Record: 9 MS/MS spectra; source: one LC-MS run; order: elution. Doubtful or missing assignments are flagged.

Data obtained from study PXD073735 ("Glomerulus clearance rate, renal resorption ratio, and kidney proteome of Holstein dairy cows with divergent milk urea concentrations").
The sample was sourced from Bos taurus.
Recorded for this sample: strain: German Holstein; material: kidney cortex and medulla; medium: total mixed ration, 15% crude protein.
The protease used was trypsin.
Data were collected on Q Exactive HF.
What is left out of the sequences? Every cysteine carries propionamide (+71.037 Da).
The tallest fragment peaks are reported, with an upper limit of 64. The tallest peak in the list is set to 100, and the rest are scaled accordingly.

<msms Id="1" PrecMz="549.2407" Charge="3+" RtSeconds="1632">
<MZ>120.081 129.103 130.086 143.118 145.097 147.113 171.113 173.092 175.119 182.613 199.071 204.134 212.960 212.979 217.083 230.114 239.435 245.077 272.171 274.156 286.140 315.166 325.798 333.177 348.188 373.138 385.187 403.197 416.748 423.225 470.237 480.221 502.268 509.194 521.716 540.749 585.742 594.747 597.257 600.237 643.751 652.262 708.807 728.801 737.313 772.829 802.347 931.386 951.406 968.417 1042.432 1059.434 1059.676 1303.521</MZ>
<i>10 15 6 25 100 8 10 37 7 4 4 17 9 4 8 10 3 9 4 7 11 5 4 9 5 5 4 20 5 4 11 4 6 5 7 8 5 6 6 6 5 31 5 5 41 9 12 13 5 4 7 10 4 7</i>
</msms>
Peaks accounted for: 147.113 = y1, 204.134 = y2, 333.177 = y3, 470.237 = y4, 802.347 = y6, 931.386 = y7, 1059.434 = y8, 594.747 = y9++, 1303.521 = y10, 652.262 = y10++, 708.807 = y11++, 737.313 = y12++, 772.829 = y13++, 173.092 = b2, 230.114 = b3, 129.103 = y1-H2O, 130.086 = y1-NH3, 315.166 = y3-H2O, 1042.432 = y8-NH3, 521.716 = y8-NH3++, 585.742 = y9-H2O++, 643.751 = y10-NH3++, 728.801 = y12-NH3++, 145.097 = a2, 143.118 = internal-GI-CO, 171.113 = internal-GI, 217.083 = internal-DE-CO, 245.077 = internal-DE, 286.140 = internal-GID, 373.138 = internal-DEQ
Leading candidate: TAGIDEQENW[Dioxidation]HEGK
Confidence: 0.90

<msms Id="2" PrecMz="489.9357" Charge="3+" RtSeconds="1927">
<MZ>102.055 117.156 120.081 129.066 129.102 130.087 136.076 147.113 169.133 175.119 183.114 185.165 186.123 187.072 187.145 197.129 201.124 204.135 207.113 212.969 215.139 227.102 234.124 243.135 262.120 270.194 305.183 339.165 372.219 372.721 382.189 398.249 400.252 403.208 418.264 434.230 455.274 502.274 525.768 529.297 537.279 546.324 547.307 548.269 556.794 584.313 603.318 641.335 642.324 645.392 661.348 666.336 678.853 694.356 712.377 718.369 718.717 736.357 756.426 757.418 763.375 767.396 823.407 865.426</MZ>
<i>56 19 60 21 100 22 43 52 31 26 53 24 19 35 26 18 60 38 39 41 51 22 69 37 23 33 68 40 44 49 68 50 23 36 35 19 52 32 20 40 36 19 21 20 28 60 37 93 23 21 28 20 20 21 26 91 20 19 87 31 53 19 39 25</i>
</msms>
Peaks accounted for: 147.113 = y1, 204.135 = y2, 305.183 = y3, 418.264 = y4, 546.324 = y5, 645.392 = y6, 756.426 = y7, 270.194 = b2, 398.249 = b3, 455.274 = b4, 584.313 = b5, 641.335 = b6, 712.377 = b7, 823.407 = b8, 525.768 = b10++, 661.348 = b13++, 129.102 = y1-H2O, 130.087 = y1-NH3, 186.123 = y2-H2O, 400.252 = y4-H2O, 201.124 = y4-NH3++, 529.297 = y5-NH3, 434.230 = y9-NH3++, 694.356 = b7-H2O, 403.208 = b8-H2O++, 339.165 = internal-E[Dehydrated]VQ, 102.055 = imm E
Leading candidate: RLQGEGAE[Dehydrated]VQLTGK
Confidence: 0.90

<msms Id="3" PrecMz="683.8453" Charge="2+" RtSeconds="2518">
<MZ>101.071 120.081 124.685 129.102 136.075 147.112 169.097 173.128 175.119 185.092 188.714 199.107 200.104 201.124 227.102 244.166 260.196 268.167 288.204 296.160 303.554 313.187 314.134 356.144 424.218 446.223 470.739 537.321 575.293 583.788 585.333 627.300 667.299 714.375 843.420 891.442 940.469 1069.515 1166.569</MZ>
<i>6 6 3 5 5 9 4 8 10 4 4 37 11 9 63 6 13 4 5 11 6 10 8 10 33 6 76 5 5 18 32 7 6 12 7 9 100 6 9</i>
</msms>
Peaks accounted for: 175.119 = y1, 288.204 = y2, 585.333 = y5, 714.375 = y6, 843.420 = y7, 940.469 = y8, 470.739 = y8++, 1069.515 = y9, 1166.569 = y10, 583.788 = y10++, 627.300 = y11++, 201.124 = b2, 173.128 = a2, 169.097 = internal-PA, 185.092 = internal-SP, 199.107 = internal-PE-CO, 227.102 = internal-PE, 314.134 = internal-SPE, 356.144 = internal-EPE
Leading candidate: LSPEPEEPAELR
Confidence: 0.99

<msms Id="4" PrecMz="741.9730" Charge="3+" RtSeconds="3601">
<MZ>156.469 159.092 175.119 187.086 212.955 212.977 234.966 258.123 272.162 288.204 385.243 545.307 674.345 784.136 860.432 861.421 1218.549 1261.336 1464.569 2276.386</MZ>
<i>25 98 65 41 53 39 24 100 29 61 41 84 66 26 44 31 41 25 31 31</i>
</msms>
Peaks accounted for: 175.119 = y1, 288.204 = y2, 545.307 = y4, 674.345 = y5, 860.432 = y6, 1218.549 = y10, 258.123 = b2, 159.092 = imm W
Leading candidate: AWATGDCDNGGDEWEQEIR as its M+1 isotope
Confidence: 0.80
Alternatives: AWATGDCDN[Deamidated]GGDEWEQEIR, 0.10

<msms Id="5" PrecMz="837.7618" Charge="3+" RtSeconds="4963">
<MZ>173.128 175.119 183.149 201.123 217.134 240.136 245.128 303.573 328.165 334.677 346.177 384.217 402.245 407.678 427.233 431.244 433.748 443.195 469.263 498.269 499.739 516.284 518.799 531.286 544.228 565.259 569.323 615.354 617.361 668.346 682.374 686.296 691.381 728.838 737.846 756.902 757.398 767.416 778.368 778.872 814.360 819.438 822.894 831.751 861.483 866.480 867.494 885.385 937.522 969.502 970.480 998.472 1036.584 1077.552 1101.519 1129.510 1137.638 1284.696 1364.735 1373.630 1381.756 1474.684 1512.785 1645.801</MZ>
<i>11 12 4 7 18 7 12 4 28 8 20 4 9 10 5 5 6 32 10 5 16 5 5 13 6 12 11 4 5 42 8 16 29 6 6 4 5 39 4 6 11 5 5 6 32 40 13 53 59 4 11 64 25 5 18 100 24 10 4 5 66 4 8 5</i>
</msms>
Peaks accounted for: 175.119 = y1, 402.245 = y3, 531.286 = y4, 668.346 = y5, 334.677 = y5++, 767.416 = y6, 384.217 = y6++, 866.480 = y7, 433.748 = y7++, 937.522 = y8, 469.263 = y8++, 1036.584 = y9, 518.799 = y9++, 1137.638 = y10, 569.323 = y10++, 1284.696 = y11, 1381.756 = y12, 691.381 = y12++, 1512.785 = y13, 756.902 = y13++, 686.296 = b6, 814.360 = b7, 407.678 = b7++, 885.385 = b8, 443.195 = b8++, 998.472 = b9, 499.739 = b9++, 1129.510 = b10, 565.259 = b10++, 1373.630 = b12, 1474.684 = b13, 737.846 = b13++, 822.894 = b15++, 1364.735 = y12-NH3, 682.374 = y12-H2O++, 728.838 = b13-H2O++, 778.368 = b14-H2O++, 778.872 = b14-NH3++, 970.480 = a9, 1101.519 = a10, 831.751 = p-NH3+++, 173.128 = internal-TV-CO, 201.123 = internal-TV, 217.134 = internal-PF-CO, 245.128 = internal-PF, 328.165 = internal-PFT-H2O, 346.177 = internal-PFT, 516.284 = internal-PFTVA, 757.398 = y13++ isotope
Leading candidate: RPEMGDQALMPFTVAVVHEVQR as its M+1 isotope
Confidence: 0.99

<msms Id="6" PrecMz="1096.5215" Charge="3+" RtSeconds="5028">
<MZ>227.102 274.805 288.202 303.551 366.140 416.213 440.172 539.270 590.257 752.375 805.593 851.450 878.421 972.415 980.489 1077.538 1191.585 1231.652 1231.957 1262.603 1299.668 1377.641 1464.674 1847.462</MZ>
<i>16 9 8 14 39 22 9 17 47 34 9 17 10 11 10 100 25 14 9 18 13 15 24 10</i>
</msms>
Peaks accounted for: 288.202 = y2, 752.375 = y6, 851.450 = y7, 980.489 = y8, 1077.538 = y9, 539.270 = y9++, 1191.585 = y10, 1262.603 = y11, 1377.641 = y12, 1464.674 = y13, 227.102 = internal-PE
Leading candidate: SDSWSLASLSSTEELDLSDANPEVTMTMLR as its M+2 isotope
Confidence: 0.90

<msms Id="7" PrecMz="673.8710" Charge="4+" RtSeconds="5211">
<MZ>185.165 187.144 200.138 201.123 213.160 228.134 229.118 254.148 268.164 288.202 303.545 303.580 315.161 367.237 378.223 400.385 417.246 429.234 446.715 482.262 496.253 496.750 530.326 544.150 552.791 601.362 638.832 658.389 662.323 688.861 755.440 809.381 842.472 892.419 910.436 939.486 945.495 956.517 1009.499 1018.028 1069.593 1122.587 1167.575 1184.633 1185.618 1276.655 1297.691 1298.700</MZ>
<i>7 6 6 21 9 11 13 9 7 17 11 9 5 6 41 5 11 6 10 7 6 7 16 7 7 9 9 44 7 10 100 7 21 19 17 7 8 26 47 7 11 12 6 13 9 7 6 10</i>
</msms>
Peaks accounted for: 288.202 = y2, 417.246 = y3, 530.326 = y4, 601.362 = y5, 658.389 = y6, 755.440 = y7, 378.223 = y7++, 842.472 = y8, 956.517 = y9, 1069.593 = y10, 1184.633 = y11, 1297.691 = y12, 662.323 = b6, 809.381 = b7, 910.436 = b8, 1009.499 = b9, 1122.587 = b10, 939.486 = y9-NH3, 892.419 = b8-H2O, 446.715 = b8-H2O++, 496.253 = b9-H2O++, 496.750 = b9-NH3++, 552.791 = b10-H2O++, 1276.655 = b12-H2O, 638.832 = b12-H2O++, 688.861 = b13-NH3++, 185.165 = internal-VL-CO, 200.138 = internal-LN-CO, 201.123 = internal-TV, 213.160 = internal-VL, 228.134 = internal-LN, 229.118 = internal-LD, 429.234 = internal-TVLD, 1298.700 = y12 isotope
Leading candidate: KLDTM[Oxidation]GFTVLATVLDLNSPGALELR as its M+2 isotope
Confidence: 0.99

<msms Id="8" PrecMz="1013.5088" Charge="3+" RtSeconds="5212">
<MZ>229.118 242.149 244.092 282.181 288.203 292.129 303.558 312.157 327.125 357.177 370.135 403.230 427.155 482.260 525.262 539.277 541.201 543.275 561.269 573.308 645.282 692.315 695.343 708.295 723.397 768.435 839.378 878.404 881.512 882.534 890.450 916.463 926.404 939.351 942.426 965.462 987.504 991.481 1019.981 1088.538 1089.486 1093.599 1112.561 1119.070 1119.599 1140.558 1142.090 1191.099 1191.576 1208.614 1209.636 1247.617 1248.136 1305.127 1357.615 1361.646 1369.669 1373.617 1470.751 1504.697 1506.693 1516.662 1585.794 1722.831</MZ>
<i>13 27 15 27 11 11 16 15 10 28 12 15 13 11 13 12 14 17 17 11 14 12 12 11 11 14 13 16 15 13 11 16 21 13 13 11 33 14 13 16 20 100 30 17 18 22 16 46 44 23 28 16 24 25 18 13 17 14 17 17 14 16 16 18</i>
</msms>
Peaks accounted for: 288.203 = y2, 768.435 = y6, 881.512 = y7, 1093.599 = y9, 1208.614 = y10, 1470.751 = y12, 1585.794 = y13, 1722.831 = y14, 991.481 = y16++, 1019.981 = y17++, 1140.558 = y20++, 1191.099 = y21++, 1247.617 = y22++, 1305.127 = y23++, 543.275 = b5, 1191.576 = y10-NH3, 282.181 = b3-H2O, 525.262 = b5-H2O, 242.149 = internal-GAL, 357.177 = internal-IQD
Leading candidate: VSIQDITGALGQMHDYVDPDIFYAVIR as its M+2 isotope
Confidence: 0.99

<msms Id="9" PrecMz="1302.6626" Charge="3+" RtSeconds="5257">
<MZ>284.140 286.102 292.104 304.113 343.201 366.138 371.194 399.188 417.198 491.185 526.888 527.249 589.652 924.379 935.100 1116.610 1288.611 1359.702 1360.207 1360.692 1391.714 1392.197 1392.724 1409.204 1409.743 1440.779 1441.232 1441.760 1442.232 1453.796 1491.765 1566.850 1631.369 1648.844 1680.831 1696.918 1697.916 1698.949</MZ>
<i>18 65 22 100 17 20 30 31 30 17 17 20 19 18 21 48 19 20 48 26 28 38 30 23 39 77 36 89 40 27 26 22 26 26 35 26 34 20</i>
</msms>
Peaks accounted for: 1116.610 = y9, 1440.779 = y12, 1696.918 = y15, 1391.714 = y24++, 1441.232 = y25++, 304.113 = b3, 417.198 = b4, 924.379 = b8, 1359.702 = y24-CH4SO++, 286.102 = b3-H2O, 399.188 = b4-H2O, 527.249 = b5-H2O, 1360.207 = y24-CH4SO++ isotope, 1697.916 = y15 isotope
Leading candidate: SDTIQTDYVVYM[Oxidation]DELASFIGAKPNIPWLFLTDPK as its M+2 isotope
Confidence: 0.45
Alternatives: SDTIQTDYVVYM[Oxidation]DELASFIGAKPN[Deamidated]IPWLFLTDPK as its M+1 isotope, 0.15